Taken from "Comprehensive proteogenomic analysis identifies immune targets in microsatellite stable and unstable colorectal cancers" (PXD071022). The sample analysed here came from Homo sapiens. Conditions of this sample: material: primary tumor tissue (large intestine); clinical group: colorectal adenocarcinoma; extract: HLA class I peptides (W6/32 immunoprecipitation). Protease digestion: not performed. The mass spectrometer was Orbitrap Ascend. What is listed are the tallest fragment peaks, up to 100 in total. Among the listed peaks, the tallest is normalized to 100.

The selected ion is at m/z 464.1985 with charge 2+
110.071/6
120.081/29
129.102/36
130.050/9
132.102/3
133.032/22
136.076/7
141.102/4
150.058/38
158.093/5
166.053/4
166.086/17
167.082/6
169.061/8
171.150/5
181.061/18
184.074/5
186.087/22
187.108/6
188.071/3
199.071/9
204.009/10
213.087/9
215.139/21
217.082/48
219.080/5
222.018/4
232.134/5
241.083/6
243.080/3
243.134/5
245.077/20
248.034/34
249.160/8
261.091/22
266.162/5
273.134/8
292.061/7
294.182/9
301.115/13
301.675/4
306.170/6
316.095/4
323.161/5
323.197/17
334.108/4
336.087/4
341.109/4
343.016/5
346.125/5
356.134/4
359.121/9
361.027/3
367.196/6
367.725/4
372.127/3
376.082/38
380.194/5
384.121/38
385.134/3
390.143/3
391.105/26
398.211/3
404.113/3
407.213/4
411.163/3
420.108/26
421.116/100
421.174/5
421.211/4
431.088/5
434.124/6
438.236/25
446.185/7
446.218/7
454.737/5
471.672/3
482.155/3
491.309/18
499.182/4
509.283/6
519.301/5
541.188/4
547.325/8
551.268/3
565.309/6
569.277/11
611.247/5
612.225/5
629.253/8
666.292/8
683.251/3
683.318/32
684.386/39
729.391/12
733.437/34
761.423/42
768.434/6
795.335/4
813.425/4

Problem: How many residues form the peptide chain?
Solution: It contains 8 residues.

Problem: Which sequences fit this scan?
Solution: DENMGSKF
Confidence: confident

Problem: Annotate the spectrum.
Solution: {"imm F": 120.08, "y1": 166.09, "a2": 217.08, "b2": 245.08, "y2": 294.18, "b3-H2O": 341.11, "b3": 359.12, "y4-NH3": 421.21, "y4": 438.24, "y5-H2O": 551.27, "y5": 569.28, "y6-NH3": 666.29, "y6": 683.32, "y7-NH3": 795.34}
Probably co-isolated: LEHKGPVF, charge 2, m/z 463.76; its peaks: b2 243.13, b3 380.19, y5 547.33, b5 565.31, y6 684.39, y7 813.43